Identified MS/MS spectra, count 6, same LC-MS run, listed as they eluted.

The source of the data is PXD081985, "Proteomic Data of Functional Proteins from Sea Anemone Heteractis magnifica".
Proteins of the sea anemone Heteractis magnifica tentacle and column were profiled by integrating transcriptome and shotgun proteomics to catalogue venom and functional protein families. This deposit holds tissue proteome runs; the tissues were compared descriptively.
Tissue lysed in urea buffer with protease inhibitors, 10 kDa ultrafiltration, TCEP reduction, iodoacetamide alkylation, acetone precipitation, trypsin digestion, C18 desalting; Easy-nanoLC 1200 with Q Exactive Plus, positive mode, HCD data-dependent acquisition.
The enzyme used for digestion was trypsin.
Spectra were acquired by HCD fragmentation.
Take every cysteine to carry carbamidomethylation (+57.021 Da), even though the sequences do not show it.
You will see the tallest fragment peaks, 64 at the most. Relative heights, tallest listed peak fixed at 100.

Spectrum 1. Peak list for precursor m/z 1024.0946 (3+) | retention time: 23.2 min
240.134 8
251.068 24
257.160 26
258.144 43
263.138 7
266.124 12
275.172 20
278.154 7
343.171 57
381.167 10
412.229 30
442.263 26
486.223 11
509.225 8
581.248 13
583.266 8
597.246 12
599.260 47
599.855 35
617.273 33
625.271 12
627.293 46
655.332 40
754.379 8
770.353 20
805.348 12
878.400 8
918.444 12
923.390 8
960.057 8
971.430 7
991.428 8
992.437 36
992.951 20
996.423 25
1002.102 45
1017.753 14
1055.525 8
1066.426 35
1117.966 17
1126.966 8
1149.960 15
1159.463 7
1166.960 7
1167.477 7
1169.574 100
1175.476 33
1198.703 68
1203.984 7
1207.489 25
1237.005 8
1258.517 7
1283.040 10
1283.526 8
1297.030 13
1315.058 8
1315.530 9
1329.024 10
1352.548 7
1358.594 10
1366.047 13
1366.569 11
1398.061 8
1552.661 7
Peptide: RADQGMYEDM(+15.99)YYGNPYRGDN(+0.98)GWHQK isolated at M+2, probability 85%
PTMs: oxidation on M10 and deamidation on N20
Elemental formula: C132H182N38O44S2
Observed mass: 3069.262 Da (M+2 peak)
Assigned peaks:
- y2+, 275.172
- y3+, 412.229
- y5+, 655.332
- y6+, 770.353
- b3+, 343.171
- b9+, 1066.426
- b19++, 1149.960
- b20++, 1207.489
- b22++, 1329.024
- y2-H2O+, 257.160
- y2-NH3+, 258.144
- precursor-NH3+++, 1017.753
- internal-GWH, 381.167
- internal-GWHQ, 509.225

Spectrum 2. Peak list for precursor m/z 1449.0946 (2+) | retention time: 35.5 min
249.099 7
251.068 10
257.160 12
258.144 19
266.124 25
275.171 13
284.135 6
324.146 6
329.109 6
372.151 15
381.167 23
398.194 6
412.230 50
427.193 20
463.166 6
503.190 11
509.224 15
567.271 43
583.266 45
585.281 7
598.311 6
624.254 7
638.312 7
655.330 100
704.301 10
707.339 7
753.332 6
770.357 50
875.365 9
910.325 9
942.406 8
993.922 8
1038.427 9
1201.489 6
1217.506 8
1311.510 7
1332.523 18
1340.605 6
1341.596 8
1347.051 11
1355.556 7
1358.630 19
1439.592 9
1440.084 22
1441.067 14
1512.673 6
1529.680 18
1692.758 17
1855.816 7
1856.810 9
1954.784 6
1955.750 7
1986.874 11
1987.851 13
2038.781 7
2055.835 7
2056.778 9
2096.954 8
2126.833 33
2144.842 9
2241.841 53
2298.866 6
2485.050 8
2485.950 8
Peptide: ADQGMYEDMYYGNPYRGDN(+0.98)GWHQK isolated at M+1, probability 90%
PTMs: deamidation on N19
Elemental formula: C126H170N34O42S2
Observed mass: 2896.175 Da (M+1 peak)
Assigned peaks:
- y2+, 275.171
- y3+, 412.230
- y4+, 598.311
- y5+, 655.330
- y6+, 770.357
- y8+, 942.406
- y11+, 1358.630
- y13+, 1529.680
- y14+, 1692.758
- y15+, 1855.816
- y16+, 1986.874
- y16++, 993.922
- y22++, 1355.556
- b4+, 372.151
- b5+, 503.190
- b8+, 910.325
- b16+, 1954.784
- b18+, 2126.833
- b19+, 2241.841
- b20+, 2298.866
- b22++, 1311.510
- y2-H2O+, 257.160
- y2-NH3+, 258.144
- y5-NH3+, 638.312
- y6-NH3+, 753.332
- y11-H2O+, 1340.605
- y11-NH3+, 1341.596
- y13-NH3+, 1512.673
- y22-NH3++, 1347.051
- precursor-H2O++, 1439.592
- precursor-NH3++, 1440.084
- internal-HQ, 266.124
- internal-WH, 324.146
- internal-GWH, 381.167
- internal-GWHQ, 509.224
- internal-PYRGDN(+0.98), 704.301
- y15+ isotope, 1856.810

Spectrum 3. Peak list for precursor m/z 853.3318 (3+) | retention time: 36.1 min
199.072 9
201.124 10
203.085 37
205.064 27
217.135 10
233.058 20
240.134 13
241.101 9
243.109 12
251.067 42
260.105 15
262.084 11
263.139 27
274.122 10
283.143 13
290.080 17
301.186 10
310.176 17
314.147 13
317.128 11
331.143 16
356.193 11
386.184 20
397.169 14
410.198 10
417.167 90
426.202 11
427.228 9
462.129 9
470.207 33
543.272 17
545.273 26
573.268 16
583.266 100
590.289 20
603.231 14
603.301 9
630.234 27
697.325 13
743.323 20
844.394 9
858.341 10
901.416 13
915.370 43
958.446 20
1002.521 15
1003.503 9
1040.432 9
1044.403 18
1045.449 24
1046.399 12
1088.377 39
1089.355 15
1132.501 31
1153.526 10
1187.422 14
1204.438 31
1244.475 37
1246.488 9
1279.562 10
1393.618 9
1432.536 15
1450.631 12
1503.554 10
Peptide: CAEDMKAMAGMGVCEGDLCCYK isolated at M+2, probability 90%
PTMs: only the fixed ones
Elemental formula: C100H162N28O36S7
Observed mass: 2556.974 Da (M+2 peak)
Assigned peaks:
- y2+, 310.176
- y3+, 470.207
- y4+, 630.234
- y5+, 743.323
- y6+, 858.341
- y7+, 915.370
- y8+, 1044.403
- y9+, 1204.438
- y9-NH3+, 1187.422

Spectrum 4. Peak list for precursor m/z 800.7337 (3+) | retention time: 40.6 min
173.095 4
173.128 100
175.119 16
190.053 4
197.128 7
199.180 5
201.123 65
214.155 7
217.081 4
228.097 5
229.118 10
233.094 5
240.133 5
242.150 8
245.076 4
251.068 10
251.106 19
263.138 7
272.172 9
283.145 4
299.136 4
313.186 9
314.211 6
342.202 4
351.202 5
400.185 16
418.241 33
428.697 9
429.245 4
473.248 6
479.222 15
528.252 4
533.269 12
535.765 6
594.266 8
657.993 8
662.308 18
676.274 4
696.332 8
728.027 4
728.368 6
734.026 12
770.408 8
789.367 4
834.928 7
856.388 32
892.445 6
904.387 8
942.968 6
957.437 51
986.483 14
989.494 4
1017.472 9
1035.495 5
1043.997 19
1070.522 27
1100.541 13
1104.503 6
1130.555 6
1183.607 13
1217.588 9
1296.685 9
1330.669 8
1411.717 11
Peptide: PLLDSTDEKSMLITGHEDGSVR, probability 90%
PTMs: none
Elemental formula: C100H166N28O38S
Observed mass: 2399.179 Da
Assigned peaks:
- y1+, 175.119
- y4+, 418.241
- y5+, 533.269
- y6+, 662.308
- y7++, 400.185
- y8+, 856.388
- y8++, 428.697
- y9+, 957.437
- y9++, 479.222
- y10+, 1070.522
- y10++, 535.765
- y11+, 1183.607
- b12+, 1330.669
- internal-LLD, 342.202

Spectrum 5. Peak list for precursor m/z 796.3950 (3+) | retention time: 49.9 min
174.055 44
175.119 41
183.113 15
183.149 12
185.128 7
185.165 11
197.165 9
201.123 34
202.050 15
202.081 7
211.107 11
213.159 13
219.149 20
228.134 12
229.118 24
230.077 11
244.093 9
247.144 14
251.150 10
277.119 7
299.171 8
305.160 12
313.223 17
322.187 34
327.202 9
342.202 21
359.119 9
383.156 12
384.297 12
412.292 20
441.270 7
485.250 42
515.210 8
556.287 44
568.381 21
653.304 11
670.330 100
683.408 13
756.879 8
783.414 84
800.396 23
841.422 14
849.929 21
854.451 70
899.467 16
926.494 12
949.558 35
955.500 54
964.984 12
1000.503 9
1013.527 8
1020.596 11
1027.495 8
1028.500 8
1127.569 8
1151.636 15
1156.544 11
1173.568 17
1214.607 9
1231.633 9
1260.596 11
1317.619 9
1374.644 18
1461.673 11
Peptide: KIAVGVDNESGGSW(+31.99)TALNAYFR, probability 90%
PTMs: dioxidation on W14
Elemental formula: C105H159N29O35
Observed mass: 2386.163 Da
Assigned peaks:
- y1+, 175.119
- y2+, 322.187
- y3+, 485.250
- y4+, 556.287
- y5+, 670.330
- y6+, 783.414
- y7+, 854.451
- y8+, 955.500
- y9+, 1173.568
- y10+, 1260.596
- y11+, 1317.619
- y12+, 1374.644
- y13+, 1461.673
- b3+, 313.223
- b4+, 412.292
- b6+, 568.381
- b7+, 683.408
- b9+, 926.494
- b10+, 1013.527
- b12+, 1127.569
- b13+, 1214.607
- y2-NH3+, 305.160
- y5-NH3+, 653.304
- y9-NH3+, 1156.544
- a4+, 384.297
- internal-IA, 185.128
- internal-SGG, 202.081
- internal-LN, 228.134
- internal-DN, 230.077
- internal-NE, 244.093
- internal-ALN, 299.171
- internal-AVGV, 327.202
- internal-DNE, 359.119

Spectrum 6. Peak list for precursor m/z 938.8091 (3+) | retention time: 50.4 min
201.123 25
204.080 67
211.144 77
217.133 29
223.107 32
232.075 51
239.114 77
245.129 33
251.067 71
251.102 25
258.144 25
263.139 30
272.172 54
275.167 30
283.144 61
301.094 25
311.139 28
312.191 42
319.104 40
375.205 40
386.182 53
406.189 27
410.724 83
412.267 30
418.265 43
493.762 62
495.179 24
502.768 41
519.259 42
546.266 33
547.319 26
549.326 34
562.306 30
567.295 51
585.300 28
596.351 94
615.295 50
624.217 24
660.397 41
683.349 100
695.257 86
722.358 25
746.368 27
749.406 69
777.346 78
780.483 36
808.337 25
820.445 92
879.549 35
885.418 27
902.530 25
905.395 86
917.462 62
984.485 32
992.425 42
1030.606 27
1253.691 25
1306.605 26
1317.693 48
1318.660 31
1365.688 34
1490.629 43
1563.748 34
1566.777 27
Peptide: RAAIHAEAPSFVDMGTEQEILETGIK isolated at M+1, probability 90%
PTMs: none
Elemental formula: C122H197N33O41S
Observed mass: 2813.405 Da (M+1 peak)
Assigned peaks:
- y4+, 418.265
- y6+, 660.397
- y8+, 902.530
- y12+, 1317.693
- y14+, 1563.748
- b4+, 412.267
- b5+, 549.326
- b5++, 275.167
- b7+, 749.406
- b7++, 375.205
- b8+, 820.445
- b8++, 410.724
- b10++, 502.768
- b13+, 1365.688
- b13++, 683.349
- y4-NH3++, 201.123
- b10-H2O++, 493.762
- b11-H2O++, 567.295